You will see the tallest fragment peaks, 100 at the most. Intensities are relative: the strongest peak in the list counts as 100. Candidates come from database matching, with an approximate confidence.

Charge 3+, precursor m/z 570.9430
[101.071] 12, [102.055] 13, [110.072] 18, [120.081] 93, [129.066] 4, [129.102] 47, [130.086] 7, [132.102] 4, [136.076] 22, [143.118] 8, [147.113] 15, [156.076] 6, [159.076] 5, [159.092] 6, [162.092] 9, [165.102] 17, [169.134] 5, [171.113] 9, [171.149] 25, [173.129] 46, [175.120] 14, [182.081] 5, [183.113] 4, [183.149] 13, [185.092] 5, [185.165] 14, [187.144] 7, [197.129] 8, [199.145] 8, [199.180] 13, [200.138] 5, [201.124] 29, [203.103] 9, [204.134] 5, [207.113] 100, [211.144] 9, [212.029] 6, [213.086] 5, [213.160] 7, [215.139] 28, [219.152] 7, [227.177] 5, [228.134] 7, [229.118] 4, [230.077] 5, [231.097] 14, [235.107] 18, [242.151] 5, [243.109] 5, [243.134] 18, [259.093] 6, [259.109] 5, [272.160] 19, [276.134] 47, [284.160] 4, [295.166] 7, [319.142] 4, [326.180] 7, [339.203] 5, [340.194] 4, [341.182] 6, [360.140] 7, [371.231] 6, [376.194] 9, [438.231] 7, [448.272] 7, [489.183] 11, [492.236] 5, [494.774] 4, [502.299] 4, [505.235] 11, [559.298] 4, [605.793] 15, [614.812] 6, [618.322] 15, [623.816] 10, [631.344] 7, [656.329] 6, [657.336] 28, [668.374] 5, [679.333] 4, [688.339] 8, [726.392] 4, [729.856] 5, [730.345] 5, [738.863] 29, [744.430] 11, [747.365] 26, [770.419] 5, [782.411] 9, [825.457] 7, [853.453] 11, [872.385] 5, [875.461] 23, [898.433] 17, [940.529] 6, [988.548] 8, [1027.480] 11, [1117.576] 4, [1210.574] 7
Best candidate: SFTEEEIKELENSR, probability 0.99
Elemental formula: C72H115N19O29 | Precursor mass error: -2.1 ppm | Share of listed intensity explained: 35% | Bond coverage: 11 of 13 | From protein: Alpha-1,3-mannosyltransferase MNN1 (MNN1, P39106) | Protein's organism: Saccharomyces cerevisiae
Identified fragments: immonium E at 102.055, immonium F at 120.081, y1+ at 175.120, a2+ at 207.113, b2+ at 235.107, int. TEE at 360.140, int. EIK at 371.231, y3+ at 376.194, y7++ at 438.231, int. TEEE at 489.183, y8++ at 494.774, y4+ at 505.235, y9++ at 559.298, y10-H2O++ at 614.812, y5+ at 618.322, y10++ at 623.816, y11-H2O++ at 679.333, y11++ at 688.339, y12-H2O++ at 729.856, y6-NH3+ at 730.345, y12++ at 738.863, y6+ at 747.365, y7+ at 875.461, y8+ at 988.548, y9+ at 1117.576

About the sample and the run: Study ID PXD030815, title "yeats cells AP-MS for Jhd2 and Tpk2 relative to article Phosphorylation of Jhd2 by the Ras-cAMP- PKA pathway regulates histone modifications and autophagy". Sample origin: Saccharomyces cerevisiae. Recorded for this sample: material: affinity-purified protein complexes from cell lysate; medium: YPD rich medium; time: grown to OD600 1.0; extract: anti-FLAG or IgG bead affinity purification, on-bead trypsin digest. Cleaved with trypsin. For these measurements the instrument was Q Exactive HF and fragmentation was done by HCD.